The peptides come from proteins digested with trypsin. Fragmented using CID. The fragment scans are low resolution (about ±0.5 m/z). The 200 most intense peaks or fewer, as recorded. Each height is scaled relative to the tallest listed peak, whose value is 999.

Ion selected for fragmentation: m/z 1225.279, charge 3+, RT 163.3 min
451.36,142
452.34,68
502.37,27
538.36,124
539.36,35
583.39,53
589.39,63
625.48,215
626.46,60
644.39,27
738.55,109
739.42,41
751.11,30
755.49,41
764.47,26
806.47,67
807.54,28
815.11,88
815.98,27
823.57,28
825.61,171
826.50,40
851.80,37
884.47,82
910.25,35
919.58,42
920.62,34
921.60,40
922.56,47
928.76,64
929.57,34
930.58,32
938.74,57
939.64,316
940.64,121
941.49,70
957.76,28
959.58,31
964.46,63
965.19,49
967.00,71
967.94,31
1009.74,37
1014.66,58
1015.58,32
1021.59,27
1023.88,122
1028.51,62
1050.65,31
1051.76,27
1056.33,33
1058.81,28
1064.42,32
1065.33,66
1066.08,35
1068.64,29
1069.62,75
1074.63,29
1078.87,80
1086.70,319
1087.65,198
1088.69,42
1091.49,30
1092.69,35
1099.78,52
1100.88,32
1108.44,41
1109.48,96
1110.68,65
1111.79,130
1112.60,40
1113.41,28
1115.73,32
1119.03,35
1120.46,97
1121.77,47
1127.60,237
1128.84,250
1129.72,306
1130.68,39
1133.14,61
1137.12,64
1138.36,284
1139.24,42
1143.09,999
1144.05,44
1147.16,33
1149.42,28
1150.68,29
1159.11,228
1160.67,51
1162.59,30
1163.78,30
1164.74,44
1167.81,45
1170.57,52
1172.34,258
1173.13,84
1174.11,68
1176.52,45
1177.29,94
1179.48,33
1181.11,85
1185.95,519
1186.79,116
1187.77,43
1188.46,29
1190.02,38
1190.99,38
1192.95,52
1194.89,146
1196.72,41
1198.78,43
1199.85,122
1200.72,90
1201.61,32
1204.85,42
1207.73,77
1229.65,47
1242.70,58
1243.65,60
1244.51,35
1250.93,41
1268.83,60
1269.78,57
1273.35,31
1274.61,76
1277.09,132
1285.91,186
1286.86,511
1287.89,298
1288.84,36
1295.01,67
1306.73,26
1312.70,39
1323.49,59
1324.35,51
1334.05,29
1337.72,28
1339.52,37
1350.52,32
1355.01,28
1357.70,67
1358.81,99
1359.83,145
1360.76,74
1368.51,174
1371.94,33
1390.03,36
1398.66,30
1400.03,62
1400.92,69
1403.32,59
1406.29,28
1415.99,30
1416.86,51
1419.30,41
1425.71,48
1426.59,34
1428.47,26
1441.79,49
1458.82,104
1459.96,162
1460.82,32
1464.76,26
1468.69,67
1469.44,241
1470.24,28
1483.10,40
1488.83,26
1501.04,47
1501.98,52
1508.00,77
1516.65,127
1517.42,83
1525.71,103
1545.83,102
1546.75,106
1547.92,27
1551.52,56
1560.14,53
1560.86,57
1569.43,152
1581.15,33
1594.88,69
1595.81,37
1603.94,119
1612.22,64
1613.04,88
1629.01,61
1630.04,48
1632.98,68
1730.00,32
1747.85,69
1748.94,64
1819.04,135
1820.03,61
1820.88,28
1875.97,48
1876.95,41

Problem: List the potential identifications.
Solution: [TMTpro]-FMGDEGSVDDTSSDAGGIQTLSLFNSLSSK[TMTpro]
Probability: 99%

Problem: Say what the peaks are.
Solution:
y(1)	451.36
y(2)	538.36
y(2) 13C	539.36
b(2)	583.39
y(3)	625.48
y(3) 13C	626.46
y(4)	738.55
y(4) 13C	739.42
b(4)	755.49
y(12)^2	815.11
y(5)	825.61
y(5) 13C	826.50
b(5)	884.47
y(6)	939.64
y(6) 13C	940.64
b(18)^2	1023.88
b(7)	1028.51
y(7)	1086.70
b(8)	1127.60
b(20)^2	1138.36
y(20)^2	1159.11
b(21)-H2O^2	1185.95
b(21)^2	1194.89
y(8)	1199.85
y(8) 13C	1200.72
b(9)	1242.70
y(9)-H2O	1268.83
b(23)-H2O^2	1285.91
y(9)	1286.86
y(9) 13C	1287.89
b(10)	1357.70
b(24)^2	1368.51
b(11)	1458.82
y(11)	1501.04
y(11) 13C	1501.98
b(27)^2	1525.71
b(12)	1545.83
y(28)^2	1546.75
y(12)	1629.01
y(12) 13C	1630.04
b(14)	1747.85
b(14) 13C	1748.94
b(16)	1875.97
b(16) 13C	1876.95